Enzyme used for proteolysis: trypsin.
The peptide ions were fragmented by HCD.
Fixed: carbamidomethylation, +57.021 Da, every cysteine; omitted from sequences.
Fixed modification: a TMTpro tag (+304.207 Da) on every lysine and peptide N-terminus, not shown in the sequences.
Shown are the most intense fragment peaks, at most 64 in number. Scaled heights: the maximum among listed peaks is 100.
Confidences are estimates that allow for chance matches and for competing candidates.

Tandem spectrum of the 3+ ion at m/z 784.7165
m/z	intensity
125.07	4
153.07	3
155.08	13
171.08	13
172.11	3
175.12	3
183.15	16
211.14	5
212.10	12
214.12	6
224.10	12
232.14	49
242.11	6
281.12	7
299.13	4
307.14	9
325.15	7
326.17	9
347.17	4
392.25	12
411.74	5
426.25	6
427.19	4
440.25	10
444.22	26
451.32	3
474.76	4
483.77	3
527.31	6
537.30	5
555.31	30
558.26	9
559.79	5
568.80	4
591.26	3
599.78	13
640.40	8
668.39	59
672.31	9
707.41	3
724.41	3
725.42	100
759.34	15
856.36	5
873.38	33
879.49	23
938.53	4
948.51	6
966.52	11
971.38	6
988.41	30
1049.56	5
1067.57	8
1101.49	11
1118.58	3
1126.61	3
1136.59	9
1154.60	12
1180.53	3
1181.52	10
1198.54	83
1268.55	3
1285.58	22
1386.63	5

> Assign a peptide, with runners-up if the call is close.
SYLGPGSTSPLDNSNNPN[Deamidated]GR, probability 0.99

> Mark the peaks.
int. GP 155.08, y(1) 175.12, int. PL-CO 183.15, int. PL 211.14, int. NP 212.10, int. PGS-H2O 224.10, y(2) 232.14, int. PGS 242.11, int. GPGS 299.13, int. PLD 326.17, y(3) 347.17, b(1) 392.25, y(4)-NH3 427.19, y(4) 444.22, a(2) 527.31, b(2)-H2O 537.30, b(2) 555.31, y(5) 558.26, y(11)-NH3++ 591.26, y(11)++ 599.78, a(3) 640.40, b(3) 668.39, y(6) 672.31, b(4)-H2O 707.41, b(4) 725.42, y(7) 759.34, y(8)-NH3 856.36, y(8) 873.38, b(6) 879.49, a(7) 938.53, b(7)-H2O 948.51, b(7) 966.52, y(9)-NH3 971.38, y(9) 988.41, b(8)-H2O 1049.56, b(8) 1067.57, y(10) 1101.49, a(9) 1126.61, b(9)-H2O 1136.59, b(9) 1154.60, y(11)-H2O 1180.53, y(11)-NH3 1181.52, y(11) 1198.54, y(12)-NH3 1268.55, y(12) 1285.58, y(13) 1386.63